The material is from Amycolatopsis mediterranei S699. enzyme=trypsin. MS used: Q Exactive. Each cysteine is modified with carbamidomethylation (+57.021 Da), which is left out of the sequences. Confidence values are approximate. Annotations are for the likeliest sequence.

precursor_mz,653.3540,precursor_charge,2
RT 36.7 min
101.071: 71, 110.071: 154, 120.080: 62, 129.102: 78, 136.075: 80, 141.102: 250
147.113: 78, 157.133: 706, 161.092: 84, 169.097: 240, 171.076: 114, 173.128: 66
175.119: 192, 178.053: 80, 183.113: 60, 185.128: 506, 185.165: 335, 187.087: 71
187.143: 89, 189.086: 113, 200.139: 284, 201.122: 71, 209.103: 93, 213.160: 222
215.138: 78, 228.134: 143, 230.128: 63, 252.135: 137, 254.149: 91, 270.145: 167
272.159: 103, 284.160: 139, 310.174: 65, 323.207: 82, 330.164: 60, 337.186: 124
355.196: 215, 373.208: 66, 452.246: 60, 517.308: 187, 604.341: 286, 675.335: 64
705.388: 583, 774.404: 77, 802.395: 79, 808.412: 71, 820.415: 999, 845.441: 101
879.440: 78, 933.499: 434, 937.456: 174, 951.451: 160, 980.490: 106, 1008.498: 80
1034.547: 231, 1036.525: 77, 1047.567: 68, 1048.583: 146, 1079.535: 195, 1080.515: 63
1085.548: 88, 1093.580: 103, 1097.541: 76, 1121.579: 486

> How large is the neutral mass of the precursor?
By the relation M = (m/z − 1.00728) × 2, M is 1304.693 Da.

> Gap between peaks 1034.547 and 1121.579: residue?
A difference of 87.032 is observed; it matches serine (S), residue mass 87.032.

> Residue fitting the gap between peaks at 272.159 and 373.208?
Here the gap is 101.049, a match for threonine (T) with its residue mass of 101.048.

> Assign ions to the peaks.
y1 +R (175.119); y5 (517.308); y6 +S (604.341); y7 +T (705.388); y8 +D (820.415); y9 +L (933.499); y10 +T (1034.547); y11 +S (1121.579); b2 +AL (185.128); b3 +S (272.159); b4 +T (373.208); b3-H2O (254.149); b4-H2O (355.196); a2 (157.133); internal ST-CO (161.092); internal ST-H2O (171.076); internal LS-CO (173.128); internal LS-H2O (183.113); internal TL-CO (187.143); internal ST (189.086); internal LS (201.122); internal TL (215.138); internal TLD (330.164)

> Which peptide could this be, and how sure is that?
ALSTLDTSGTALR
Reliability: near certain, 99%

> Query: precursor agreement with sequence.
-0.1 ppm, based on a calculated m/z of 653.3541.